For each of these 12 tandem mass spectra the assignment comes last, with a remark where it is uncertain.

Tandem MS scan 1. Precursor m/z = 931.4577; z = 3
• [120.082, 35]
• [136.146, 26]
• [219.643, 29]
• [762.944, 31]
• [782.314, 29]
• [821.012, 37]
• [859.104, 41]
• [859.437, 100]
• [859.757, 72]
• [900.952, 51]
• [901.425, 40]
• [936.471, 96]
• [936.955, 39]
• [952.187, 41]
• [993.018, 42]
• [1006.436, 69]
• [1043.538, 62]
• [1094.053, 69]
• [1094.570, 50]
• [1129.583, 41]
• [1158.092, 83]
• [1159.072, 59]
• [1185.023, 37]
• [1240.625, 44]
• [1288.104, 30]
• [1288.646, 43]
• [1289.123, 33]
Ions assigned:
ion	m/z
y(10)	1129.583
y(17)^2	900.952
y(18)^2 +A	936.471
y(19)^2 +I	993.018
y(20)^2 +T	1043.538
y(21)^2 +T	1094.053
y(23)^2 +GA	1158.092
y(25)^3 +PY	859.104
y(11)-NH3	1240.625
y(25)^3 M+1	859.437
Sequence: GGTPYGATTIAGADGSRQPSNEELTIAR with an M+2 precursor, good, 85%

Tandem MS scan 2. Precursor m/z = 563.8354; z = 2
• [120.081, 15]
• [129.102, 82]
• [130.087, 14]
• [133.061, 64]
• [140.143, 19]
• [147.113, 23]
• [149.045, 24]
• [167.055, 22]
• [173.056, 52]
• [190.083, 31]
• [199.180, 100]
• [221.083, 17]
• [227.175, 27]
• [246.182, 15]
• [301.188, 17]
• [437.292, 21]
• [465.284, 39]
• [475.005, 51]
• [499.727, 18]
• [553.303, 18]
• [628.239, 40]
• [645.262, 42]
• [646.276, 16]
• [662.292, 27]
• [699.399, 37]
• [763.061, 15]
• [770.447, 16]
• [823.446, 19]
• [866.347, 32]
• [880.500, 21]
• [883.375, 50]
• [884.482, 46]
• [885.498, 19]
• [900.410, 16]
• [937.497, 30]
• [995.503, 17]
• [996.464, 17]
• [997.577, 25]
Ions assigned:
ion	m/z
y(1) +K	147.113
y(2) +V	246.182
y(6)	699.399
y(7) +A	770.447
y(8) +N	884.482
y(9) +L	997.577
b(8)	880.500
y(1)-H2O	129.102
y(1)-NH3	130.087
Sequence: KLNAPDLQVK with an M+1 precursor, firm, 99%

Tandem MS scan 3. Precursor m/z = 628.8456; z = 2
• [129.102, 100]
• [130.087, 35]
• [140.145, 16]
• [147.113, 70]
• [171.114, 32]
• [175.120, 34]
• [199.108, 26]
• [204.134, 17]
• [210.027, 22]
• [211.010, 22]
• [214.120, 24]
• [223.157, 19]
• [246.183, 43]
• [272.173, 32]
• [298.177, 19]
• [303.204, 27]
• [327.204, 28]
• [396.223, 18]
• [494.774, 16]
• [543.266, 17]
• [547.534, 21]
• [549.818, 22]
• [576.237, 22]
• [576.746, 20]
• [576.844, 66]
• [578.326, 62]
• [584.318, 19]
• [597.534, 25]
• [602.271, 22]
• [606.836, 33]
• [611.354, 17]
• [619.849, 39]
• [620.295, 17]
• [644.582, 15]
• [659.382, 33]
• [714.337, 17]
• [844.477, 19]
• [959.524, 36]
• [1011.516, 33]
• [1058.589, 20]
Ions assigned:
ion	m/z
y(1) +K	147.113
y(2) +V	246.183
y(7)	659.382
y(9) +DK[Carbamidomethyl]	959.524
y(10) +V	1058.589
y(11)^2 +P	578.326
b(2) +TP	199.108
b(3) +V	298.177
b(10)	1011.516
y(1)-H2O	129.102
y(1)-NH3	130.087
a(2)	171.114
p-H2O^2	619.849
Sequence: TPVDK[Carbamidomethyl]GGIGEVK, tentative, 60% or TPVD[Carbamidomethyl]KGGIGEVK, speculative, 10%
The site of the modification is ambiguous.

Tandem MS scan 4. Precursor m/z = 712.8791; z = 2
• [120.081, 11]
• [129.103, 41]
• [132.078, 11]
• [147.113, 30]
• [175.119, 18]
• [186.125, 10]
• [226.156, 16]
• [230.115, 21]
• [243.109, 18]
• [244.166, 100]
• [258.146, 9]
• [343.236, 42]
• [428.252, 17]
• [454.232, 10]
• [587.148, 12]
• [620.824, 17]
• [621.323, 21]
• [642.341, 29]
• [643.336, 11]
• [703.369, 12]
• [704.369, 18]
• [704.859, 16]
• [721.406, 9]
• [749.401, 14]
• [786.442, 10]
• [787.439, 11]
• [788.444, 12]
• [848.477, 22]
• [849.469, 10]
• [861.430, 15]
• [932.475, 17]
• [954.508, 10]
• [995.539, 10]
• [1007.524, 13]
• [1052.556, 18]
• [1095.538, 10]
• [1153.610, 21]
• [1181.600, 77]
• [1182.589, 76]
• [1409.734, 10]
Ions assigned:
ion	m/z
y(1) +K	147.113
y(2) +P	244.166
y(11)^2	620.824
b(7)	749.401
b(8) +V	848.477
b(9) +F	995.539
b(10) +G	1052.556
b(11) +E	1181.600
y(1)-H2O	129.103
y(2)-H2O	226.156
a(7)	721.406
a(11)	1153.610
p-NH3^2	704.369
immonium F	120.081
y(11)^2 M+1	621.323
Sequence: ALAEH[Carbamidomethyl]GIVFGEPK, tentative, 55% or ALAE[Carbamidomethyl]HGIVFGEPK, speculative, 15%
The site of the modification is ambiguous.

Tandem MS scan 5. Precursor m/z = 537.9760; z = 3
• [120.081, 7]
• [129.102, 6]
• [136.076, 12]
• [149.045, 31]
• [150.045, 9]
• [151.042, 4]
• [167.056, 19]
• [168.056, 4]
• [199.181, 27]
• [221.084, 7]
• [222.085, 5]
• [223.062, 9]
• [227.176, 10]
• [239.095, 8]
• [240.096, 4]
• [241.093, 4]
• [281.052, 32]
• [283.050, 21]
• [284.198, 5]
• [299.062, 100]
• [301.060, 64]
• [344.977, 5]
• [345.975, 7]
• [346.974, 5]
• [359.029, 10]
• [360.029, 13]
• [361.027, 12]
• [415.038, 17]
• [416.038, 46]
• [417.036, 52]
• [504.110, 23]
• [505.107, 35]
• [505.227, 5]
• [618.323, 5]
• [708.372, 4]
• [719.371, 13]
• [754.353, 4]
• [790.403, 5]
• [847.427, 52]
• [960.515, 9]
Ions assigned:
ion	m/z
y(1)-H2O	129.102
Sequence: IAAGQPLSIKQEEVK with an M+1 precursor, speculative, 35%

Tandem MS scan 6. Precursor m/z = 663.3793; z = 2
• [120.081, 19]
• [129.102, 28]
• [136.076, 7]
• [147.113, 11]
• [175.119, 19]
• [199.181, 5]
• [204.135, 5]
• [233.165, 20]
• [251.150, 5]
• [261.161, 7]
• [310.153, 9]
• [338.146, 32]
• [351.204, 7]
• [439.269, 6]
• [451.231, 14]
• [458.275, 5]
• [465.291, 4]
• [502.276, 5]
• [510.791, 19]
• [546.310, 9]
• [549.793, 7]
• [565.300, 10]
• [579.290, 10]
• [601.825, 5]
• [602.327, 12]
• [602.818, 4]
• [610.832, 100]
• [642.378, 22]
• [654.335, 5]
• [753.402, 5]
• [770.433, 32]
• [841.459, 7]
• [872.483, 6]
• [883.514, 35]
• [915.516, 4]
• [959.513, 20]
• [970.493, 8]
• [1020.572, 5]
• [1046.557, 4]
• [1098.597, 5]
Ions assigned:
ion	m/z
y(1) +K	147.113
y(5)	565.300
y(7) +YL	841.459
y(8) +E	970.493
y(9) +K	1098.597
y(9)^2	549.793
y(1)-H2O	129.102
a(2)	199.181
immonium Y	136.076
Sequence: LLKEYLPASYK with an M+1 precursor, good, 90%

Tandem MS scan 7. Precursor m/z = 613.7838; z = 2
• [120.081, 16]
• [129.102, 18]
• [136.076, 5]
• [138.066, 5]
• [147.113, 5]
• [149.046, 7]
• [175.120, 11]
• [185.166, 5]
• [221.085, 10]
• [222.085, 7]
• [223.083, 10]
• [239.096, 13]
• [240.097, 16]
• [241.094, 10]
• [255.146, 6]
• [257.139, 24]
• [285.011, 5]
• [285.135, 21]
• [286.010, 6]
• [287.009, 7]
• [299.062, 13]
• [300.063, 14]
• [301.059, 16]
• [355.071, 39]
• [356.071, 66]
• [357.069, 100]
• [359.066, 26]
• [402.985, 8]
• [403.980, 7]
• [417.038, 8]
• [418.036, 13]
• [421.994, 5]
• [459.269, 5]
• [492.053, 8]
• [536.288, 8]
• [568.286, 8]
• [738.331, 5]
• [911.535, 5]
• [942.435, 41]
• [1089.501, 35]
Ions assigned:
ion	m/z
y(1) +R	175.120
y(4) +YTP	536.288
y(6) +SD	738.331
y(8) +GF	942.435
y(9) +F	1089.501
b(2) +HF	285.135
y(2)-NH3	255.146
a(2)	257.139
immonium F	120.081
immonium Y	136.076
Sequence: HFGFSDYTPR, firm, 99%

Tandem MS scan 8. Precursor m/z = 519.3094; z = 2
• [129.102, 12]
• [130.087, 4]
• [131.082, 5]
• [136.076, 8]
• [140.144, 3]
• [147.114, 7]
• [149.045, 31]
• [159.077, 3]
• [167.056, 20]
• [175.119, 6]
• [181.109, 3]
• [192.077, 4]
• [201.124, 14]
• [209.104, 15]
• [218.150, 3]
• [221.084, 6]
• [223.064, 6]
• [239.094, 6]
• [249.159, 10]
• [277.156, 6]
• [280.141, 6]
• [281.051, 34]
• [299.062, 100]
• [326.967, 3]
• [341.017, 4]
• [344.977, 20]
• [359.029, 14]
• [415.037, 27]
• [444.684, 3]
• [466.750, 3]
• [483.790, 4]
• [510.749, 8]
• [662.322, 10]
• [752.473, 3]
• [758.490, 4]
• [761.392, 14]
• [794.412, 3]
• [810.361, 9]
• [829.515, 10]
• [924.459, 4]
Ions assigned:
ion	m/z
y(1) +K	147.114
y(2) +A	218.150
y(8)	758.490
y(9) +A	829.515
y(10)^2 +H	483.790
b(2) +AH	209.104
b(3) +A	280.141
y(1)-H2O	129.102
y(1)-NH3	130.087
y(2)-NH3	201.124
a(2)	181.109
Sequence: AHAAVVTAVAK, firm, 99%

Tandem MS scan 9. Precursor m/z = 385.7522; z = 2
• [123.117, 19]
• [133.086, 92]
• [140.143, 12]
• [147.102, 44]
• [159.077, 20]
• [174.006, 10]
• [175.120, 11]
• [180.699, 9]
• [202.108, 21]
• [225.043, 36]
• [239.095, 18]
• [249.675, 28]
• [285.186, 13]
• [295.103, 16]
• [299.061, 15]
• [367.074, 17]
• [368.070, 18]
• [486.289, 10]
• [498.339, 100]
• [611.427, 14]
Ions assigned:
ion	m/z
y(1) +R	175.120
y(4) +PLI	498.339
y(4)^2	249.675
y(5) +L	611.427
b(2) +AS	159.077
Sequence: ASLPLIR with an M+1 precursor, good, 90%

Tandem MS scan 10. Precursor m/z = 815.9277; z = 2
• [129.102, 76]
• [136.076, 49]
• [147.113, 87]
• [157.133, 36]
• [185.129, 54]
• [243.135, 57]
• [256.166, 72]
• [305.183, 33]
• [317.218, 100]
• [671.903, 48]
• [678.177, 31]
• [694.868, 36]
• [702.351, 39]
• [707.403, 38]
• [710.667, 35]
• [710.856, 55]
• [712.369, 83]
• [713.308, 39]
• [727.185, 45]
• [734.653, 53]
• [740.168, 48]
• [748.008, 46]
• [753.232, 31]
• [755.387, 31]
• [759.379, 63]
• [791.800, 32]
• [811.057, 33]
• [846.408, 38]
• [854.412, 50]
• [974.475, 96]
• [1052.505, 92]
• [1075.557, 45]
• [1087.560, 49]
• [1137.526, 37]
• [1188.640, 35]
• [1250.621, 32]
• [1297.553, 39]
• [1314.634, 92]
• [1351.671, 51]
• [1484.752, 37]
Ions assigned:
ion	m/z
y(1) +K	147.113
y(3) +GL	317.218
y(10)	1075.557
y(11) +L	1188.640
y(13)^2 +EA	694.868
y(14)^2 +E	759.379
b(2) +IE	243.135
b(12)	1314.634
b(14) +GL	1484.752
y(1)-H2O	129.102
Sequence: IEEALGDRAPFN[Deamidated]GLK, tentative, 40%

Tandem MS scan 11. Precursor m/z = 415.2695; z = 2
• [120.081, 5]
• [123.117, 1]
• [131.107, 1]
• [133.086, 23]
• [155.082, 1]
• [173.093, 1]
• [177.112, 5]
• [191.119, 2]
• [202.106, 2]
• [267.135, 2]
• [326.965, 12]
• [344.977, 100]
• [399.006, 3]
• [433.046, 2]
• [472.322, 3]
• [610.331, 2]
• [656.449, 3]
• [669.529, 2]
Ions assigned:
ion	m/z
y(4)	472.322
y(6) +AL	656.449
b(2) +AT	173.093
b(2)-H2O	155.082
Sequence: ATALLLAR with an M+1 precursor, tentative, 45%

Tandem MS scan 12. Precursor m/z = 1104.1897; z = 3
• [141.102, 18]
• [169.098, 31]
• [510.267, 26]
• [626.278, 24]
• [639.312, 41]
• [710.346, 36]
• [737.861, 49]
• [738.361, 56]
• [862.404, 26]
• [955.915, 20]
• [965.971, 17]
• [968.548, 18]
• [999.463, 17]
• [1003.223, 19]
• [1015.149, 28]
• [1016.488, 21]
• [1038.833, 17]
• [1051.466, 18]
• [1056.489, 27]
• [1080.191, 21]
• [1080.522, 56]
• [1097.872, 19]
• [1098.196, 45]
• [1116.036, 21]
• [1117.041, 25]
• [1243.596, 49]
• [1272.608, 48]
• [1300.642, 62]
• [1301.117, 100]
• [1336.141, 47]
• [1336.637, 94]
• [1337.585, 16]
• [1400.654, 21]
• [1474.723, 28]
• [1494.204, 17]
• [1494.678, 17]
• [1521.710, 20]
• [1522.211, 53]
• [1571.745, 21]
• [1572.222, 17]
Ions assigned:
ion	m/z
y(4)	626.278
y(6) +HV	862.404
y(7) +H	999.463
y(8) +G	1056.489
y(12)	1474.723
y(12)^2	737.861
y(18)^2	965.971
y(20)^2 +TQ	1080.522
y(21)^2 +A	1116.036
y(24)^2 +PSA	1243.596
y(27)^2 +AGG	1336.141
y(28)^2 +E	1400.654
y(31)^2 +GGQ	1521.710
y(33)^3 +PV	1080.191
b(2) +AP	169.098
b(6)	510.267
b(7) +E	639.312
b(8) +A	710.346
a(2)	141.102
p-H2O^3	1097.872
p-NH3^3	1098.196
y(12)^2 M+1	738.361
y(27)^2 M+1	1336.637
y(31)^2 M+1	1522.211
Sequence: APVGGQEAGGPSAATQGEAAGAPLAHGHHVYC[Carbamidomethyl]QR with an M+1 precursor, good, 90%

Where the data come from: Peptides were produced with trypsin as the protease. Fragmentation by HCD; spectra measured on LTQ Orbitrap Elite.